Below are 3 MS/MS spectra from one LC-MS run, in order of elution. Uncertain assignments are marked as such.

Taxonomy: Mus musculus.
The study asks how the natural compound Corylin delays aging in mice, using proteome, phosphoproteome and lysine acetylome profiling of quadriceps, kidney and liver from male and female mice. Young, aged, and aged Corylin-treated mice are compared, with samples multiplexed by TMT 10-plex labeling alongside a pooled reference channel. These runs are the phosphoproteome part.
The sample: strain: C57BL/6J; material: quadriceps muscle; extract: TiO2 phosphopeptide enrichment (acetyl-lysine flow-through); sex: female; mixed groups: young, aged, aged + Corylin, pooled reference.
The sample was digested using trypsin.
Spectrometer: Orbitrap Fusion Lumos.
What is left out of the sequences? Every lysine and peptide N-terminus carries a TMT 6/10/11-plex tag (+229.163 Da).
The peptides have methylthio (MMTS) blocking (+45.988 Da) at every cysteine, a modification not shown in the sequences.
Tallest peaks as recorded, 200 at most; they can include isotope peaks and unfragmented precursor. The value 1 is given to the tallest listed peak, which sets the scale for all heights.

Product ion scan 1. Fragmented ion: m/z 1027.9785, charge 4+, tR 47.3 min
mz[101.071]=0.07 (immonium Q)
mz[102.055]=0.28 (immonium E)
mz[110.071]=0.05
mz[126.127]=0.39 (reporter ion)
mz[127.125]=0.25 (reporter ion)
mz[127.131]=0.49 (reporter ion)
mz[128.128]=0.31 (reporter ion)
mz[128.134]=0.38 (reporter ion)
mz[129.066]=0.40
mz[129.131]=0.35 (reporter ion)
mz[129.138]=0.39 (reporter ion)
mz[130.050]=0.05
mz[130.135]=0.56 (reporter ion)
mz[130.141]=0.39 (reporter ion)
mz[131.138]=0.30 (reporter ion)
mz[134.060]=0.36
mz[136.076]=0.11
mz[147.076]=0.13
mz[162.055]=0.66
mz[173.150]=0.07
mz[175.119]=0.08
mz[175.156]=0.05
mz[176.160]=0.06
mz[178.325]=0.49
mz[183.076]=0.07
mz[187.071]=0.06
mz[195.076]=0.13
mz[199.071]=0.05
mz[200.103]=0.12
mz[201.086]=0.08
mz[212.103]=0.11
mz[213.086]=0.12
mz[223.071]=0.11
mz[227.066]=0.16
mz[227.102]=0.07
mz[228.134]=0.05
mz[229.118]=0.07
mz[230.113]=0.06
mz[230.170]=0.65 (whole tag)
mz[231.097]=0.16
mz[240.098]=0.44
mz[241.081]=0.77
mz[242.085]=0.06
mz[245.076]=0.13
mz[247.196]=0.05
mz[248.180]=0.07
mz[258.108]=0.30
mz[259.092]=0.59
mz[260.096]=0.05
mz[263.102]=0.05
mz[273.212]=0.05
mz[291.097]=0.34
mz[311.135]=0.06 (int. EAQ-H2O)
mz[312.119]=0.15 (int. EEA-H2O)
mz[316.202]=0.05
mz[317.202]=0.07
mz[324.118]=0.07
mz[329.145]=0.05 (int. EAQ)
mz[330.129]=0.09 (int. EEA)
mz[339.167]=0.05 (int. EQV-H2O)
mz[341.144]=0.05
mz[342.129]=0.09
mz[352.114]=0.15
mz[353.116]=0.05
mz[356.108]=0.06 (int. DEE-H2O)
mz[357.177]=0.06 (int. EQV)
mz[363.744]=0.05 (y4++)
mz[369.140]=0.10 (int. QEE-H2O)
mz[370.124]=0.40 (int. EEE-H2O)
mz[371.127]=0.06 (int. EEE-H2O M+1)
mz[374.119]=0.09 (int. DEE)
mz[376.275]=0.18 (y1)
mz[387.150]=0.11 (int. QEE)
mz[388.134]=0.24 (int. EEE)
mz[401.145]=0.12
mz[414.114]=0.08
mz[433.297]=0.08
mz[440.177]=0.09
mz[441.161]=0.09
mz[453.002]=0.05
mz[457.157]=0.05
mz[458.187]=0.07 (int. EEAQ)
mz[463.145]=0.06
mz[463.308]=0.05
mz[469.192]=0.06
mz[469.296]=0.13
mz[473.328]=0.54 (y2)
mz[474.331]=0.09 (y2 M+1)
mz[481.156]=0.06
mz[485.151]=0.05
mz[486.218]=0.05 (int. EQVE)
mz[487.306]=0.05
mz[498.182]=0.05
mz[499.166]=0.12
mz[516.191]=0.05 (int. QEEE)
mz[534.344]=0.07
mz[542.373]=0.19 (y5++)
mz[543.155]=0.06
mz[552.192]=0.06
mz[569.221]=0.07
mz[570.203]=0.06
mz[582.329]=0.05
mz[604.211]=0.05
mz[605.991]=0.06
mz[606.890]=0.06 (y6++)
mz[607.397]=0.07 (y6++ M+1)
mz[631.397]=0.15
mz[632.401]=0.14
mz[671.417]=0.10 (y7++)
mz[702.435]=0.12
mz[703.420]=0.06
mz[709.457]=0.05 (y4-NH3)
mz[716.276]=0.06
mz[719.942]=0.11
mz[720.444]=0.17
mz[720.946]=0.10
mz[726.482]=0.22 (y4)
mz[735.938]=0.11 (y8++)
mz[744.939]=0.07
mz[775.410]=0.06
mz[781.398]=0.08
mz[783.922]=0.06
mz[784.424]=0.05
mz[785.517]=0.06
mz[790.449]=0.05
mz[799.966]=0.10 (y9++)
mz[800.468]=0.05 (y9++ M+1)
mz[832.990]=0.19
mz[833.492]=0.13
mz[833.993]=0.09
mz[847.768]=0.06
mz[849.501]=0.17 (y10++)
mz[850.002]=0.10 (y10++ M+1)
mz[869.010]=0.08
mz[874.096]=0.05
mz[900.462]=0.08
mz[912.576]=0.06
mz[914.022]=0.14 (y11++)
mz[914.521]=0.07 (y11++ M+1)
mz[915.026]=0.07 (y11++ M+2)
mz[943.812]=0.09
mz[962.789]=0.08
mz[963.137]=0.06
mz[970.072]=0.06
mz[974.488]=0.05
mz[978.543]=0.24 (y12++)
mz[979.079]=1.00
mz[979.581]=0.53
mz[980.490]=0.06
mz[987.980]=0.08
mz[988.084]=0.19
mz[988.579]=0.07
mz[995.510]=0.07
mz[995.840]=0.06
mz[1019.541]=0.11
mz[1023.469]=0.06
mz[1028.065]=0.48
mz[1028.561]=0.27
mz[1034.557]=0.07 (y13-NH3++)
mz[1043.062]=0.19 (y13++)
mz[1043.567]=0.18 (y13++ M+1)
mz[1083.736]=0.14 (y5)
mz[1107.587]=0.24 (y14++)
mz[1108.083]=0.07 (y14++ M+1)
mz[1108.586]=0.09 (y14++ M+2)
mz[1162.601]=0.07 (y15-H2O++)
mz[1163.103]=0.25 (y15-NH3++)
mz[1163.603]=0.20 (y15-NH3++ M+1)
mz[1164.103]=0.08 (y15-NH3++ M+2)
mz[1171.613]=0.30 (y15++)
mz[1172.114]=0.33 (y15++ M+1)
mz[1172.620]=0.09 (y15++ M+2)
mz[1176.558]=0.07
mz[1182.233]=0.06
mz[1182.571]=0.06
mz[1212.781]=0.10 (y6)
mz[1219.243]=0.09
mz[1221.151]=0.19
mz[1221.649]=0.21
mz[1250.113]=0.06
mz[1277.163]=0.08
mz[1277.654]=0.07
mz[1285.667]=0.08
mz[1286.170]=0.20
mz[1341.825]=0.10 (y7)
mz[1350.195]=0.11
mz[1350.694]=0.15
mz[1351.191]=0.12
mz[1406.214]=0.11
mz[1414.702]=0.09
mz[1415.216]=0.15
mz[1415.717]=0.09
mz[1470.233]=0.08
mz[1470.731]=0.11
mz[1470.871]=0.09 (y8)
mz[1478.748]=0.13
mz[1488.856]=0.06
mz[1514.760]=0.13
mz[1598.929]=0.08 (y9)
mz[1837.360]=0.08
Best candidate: S(+79.97)DEET(+79.97)EQVEEEAQEEEEVQEEEKPRPK selected as M+2 (85%)
Modifications: phosphorylation on S1 and phosphorylation on T5
Formula: C156[13C]12H269N38[15N]3O73P2
Matched intensity: 41%
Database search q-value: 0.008
Protein match: Troponin T, fast skeletal muscle (Tnnt3, A2A6J0)
Organism: Mus musculus
Observed mass: 4107.885 Da (M+2 peak)

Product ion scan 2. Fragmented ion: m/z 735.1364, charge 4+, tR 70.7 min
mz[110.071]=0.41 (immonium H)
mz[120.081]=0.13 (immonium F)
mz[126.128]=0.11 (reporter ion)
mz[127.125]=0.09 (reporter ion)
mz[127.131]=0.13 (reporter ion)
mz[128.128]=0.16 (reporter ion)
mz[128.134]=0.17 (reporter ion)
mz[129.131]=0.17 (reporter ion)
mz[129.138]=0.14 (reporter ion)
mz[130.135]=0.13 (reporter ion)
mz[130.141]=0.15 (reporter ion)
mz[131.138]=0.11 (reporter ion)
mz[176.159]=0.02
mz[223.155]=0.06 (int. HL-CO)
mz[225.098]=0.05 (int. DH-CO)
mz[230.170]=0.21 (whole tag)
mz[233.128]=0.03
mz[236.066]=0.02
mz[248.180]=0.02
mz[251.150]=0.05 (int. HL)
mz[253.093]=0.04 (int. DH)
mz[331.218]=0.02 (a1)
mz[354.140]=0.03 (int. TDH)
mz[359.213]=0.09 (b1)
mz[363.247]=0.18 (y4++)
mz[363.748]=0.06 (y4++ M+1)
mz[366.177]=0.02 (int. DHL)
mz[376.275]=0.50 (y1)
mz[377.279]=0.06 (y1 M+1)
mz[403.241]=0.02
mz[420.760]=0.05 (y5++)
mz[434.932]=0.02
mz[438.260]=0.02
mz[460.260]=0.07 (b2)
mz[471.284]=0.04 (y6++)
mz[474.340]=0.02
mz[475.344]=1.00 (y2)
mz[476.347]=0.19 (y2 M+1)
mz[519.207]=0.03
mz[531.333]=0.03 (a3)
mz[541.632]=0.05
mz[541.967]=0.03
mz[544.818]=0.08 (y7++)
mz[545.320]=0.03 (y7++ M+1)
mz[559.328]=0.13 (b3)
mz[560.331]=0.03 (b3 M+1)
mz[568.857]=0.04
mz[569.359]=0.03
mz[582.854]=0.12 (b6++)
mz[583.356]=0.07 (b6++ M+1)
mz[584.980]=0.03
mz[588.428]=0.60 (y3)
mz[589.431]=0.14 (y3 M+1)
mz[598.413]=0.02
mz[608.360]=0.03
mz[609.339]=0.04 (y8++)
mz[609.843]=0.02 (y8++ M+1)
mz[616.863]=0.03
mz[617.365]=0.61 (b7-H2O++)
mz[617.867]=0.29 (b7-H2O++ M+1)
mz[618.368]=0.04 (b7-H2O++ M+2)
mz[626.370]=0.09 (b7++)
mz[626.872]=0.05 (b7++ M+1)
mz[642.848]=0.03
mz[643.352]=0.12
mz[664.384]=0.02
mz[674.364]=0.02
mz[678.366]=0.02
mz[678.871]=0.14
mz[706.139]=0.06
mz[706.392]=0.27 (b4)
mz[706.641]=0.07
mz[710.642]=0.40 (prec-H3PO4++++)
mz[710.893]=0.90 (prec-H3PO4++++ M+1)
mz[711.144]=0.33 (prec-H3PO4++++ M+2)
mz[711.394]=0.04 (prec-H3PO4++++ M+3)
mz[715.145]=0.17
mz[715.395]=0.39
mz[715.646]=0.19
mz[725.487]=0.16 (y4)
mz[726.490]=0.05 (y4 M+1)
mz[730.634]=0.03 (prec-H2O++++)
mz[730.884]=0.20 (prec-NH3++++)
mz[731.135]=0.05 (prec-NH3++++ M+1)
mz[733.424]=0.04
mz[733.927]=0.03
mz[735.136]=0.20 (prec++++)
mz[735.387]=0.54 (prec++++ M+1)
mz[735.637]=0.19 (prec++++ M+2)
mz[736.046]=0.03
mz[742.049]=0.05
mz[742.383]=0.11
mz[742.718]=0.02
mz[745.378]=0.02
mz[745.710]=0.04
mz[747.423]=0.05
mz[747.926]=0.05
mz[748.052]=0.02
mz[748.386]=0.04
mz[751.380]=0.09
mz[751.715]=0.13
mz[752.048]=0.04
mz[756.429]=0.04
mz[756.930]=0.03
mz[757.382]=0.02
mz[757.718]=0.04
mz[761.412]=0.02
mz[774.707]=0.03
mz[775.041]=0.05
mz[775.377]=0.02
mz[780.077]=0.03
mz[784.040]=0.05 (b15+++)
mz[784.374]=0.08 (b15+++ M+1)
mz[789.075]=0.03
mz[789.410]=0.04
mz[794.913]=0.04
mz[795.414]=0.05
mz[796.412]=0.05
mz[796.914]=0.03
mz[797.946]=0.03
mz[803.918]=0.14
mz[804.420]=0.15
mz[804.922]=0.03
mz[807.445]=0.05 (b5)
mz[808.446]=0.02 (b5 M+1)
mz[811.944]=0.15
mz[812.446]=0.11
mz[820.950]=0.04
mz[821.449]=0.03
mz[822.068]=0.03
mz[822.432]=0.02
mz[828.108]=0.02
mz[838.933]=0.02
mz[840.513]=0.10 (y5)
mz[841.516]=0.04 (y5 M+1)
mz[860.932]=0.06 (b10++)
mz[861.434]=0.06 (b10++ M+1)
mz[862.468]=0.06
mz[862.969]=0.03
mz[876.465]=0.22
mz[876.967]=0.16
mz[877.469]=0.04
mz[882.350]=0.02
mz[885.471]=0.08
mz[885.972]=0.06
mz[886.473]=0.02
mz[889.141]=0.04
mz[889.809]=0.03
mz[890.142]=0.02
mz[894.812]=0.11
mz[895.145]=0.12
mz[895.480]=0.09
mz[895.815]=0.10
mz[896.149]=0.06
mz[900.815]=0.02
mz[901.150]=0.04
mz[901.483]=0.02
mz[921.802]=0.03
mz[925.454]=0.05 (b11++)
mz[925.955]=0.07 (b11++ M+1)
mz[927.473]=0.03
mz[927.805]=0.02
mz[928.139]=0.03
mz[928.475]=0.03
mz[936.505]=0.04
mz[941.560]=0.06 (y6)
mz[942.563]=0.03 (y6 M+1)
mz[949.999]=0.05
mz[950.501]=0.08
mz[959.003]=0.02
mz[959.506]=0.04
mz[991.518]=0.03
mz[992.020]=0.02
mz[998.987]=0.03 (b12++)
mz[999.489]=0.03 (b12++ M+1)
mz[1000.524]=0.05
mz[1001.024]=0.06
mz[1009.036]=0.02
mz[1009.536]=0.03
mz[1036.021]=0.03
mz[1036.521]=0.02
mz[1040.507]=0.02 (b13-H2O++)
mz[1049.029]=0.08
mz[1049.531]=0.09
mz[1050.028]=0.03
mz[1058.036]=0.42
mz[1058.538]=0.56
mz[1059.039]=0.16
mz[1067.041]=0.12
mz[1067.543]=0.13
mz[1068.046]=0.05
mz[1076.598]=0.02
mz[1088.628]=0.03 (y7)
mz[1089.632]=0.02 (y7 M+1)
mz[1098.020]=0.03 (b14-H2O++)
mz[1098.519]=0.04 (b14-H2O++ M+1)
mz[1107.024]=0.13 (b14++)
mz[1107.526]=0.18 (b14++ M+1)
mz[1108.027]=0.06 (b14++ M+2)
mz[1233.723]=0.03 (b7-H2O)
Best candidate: ETVFTKSPY(+79.97)Q(+0.98)EFTDHLVK (80%) / ETVFTKS(+79.97)PYQEFTDHLVK selected as M+1 (10%)
Protein match: Small ribosomal subunit protein uS5 (Rps2, P25444)
Organism: Mus musculus
Observed mass: 2936.516 Da

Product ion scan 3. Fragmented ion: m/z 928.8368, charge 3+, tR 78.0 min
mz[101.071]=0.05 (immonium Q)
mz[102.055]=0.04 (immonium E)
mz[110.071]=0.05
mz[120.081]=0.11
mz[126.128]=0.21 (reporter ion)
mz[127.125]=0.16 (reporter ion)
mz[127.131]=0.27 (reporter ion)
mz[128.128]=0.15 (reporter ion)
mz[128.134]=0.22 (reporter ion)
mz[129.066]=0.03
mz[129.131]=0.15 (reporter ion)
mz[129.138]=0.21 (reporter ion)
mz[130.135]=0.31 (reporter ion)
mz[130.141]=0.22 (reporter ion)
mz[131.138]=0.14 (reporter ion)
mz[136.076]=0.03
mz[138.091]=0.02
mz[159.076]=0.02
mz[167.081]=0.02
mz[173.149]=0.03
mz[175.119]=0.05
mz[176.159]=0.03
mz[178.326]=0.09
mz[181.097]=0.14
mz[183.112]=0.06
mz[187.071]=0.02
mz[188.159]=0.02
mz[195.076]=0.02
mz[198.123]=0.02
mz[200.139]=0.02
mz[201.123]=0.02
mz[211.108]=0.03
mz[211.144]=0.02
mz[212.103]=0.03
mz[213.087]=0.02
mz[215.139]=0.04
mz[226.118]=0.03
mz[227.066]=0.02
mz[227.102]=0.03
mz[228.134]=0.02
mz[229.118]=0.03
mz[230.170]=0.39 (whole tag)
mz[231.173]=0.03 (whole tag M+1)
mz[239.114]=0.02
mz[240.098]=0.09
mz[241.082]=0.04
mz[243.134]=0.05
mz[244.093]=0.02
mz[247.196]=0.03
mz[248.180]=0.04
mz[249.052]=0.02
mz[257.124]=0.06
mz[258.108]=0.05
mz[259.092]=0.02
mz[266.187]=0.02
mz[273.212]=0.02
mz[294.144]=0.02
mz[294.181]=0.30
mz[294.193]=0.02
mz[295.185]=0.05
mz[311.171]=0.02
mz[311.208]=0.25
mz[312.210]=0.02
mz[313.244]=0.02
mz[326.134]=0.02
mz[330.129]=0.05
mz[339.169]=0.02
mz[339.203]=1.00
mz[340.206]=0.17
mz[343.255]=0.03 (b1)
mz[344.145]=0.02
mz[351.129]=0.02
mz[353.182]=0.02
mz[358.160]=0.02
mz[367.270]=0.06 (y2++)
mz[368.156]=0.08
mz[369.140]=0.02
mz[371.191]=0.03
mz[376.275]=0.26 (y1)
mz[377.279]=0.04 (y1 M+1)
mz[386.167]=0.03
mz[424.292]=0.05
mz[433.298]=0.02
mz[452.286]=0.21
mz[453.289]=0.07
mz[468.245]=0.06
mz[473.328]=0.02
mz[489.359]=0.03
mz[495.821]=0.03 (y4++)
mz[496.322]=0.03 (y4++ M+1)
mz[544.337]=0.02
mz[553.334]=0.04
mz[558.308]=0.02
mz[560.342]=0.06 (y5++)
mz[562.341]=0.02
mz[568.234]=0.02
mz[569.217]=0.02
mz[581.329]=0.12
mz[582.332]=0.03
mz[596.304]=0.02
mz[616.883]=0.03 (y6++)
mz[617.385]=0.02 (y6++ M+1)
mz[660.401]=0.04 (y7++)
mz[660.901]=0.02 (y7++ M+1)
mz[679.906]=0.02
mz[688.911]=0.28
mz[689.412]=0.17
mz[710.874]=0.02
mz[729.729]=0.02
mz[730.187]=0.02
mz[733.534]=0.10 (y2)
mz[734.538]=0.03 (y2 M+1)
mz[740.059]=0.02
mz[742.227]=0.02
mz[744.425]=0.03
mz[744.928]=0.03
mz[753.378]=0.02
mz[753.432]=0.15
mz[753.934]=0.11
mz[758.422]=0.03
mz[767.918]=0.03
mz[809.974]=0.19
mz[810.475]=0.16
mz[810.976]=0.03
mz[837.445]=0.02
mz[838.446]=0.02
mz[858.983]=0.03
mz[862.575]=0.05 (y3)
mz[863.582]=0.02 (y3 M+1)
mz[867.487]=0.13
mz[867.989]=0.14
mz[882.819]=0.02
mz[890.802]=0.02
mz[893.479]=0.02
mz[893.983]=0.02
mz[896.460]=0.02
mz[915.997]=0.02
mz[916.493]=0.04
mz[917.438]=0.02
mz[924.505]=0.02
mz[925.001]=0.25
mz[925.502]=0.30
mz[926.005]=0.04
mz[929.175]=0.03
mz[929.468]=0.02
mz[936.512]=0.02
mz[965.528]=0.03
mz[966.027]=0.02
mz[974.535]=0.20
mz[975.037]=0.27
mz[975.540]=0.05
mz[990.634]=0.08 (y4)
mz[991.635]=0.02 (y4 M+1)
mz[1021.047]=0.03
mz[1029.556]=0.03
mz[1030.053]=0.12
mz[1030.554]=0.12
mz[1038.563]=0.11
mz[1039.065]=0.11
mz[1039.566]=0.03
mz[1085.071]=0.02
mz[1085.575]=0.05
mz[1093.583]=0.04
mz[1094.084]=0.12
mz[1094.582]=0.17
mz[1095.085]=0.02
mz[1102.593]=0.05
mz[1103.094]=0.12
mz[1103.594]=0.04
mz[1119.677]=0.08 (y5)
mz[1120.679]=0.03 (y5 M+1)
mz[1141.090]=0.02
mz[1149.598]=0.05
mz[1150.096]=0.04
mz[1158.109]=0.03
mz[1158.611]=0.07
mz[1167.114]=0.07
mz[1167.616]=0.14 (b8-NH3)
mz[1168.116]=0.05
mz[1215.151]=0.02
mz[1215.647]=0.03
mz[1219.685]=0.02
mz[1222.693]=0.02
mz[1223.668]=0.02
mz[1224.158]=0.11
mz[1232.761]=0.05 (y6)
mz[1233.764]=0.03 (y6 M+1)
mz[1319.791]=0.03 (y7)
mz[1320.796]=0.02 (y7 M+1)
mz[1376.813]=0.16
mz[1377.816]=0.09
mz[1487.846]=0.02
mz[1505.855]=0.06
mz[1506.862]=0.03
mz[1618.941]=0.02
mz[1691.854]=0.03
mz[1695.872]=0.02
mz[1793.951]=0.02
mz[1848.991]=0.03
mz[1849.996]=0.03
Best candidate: LEQQVEDLECSLEQEKK selected as M+3 (80%)
Observed mass: 2783.489 Da (M+3 peak)